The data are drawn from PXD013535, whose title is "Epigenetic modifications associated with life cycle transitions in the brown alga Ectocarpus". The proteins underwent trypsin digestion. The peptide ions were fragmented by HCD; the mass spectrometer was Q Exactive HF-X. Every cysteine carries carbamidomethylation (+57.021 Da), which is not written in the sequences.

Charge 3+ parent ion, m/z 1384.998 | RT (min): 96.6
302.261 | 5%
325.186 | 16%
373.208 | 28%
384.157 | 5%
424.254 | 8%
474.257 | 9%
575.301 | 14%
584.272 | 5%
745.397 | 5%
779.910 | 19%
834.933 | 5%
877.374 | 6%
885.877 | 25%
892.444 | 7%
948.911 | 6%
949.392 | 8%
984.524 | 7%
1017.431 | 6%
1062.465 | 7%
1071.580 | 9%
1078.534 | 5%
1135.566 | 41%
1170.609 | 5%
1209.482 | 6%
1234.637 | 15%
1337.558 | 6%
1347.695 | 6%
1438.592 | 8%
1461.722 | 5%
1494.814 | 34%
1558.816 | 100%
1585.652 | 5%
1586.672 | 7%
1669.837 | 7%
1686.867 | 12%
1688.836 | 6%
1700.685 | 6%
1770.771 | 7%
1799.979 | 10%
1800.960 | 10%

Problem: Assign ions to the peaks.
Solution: 325.186 is int. PNL, 373.208 is y3, 384.157 is int. GYY, 424.254 is int. PNLV, 474.257 is y4, 575.301 is y5, 745.397 is y7, 779.910 is y15++, 834.933 is y16-H2O++, 877.374 is b8, 892.444 is y8, 1062.465 is b10, 1078.534 is y10, 1135.566 is y11, 1209.482 is b11, 1234.637 is y12, 1337.558 is b12, 1347.695 is y13, 1438.592 is b13, 1494.814 is y15-CH4SO, 1558.816 is y15, 1585.652 is b14, 1669.837 is y16-NH3, 1686.867 is y16, 1770.771 is b16, 1799.979 is y17

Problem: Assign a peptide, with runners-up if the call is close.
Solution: WGASLTCTNAM(+15.99)QTFNASGYYILQPNLVGSVM(+15.99)AVTTPEK
Assignment confidence: very strong

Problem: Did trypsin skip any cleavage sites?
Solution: Missed cleavages: none.

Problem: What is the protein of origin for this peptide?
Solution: Voltage dependent anion channel (VDAC, D8LG27), residues 218 to 255.

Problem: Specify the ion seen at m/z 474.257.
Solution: That's y4 at m/z 474.257, in other words the last 4 residues (TPEK), charge 1+.

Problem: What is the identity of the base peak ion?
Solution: m/z 1558.816 = y15; the last 15 residues (PNLVGSVMAVTTPEK), charge 1+.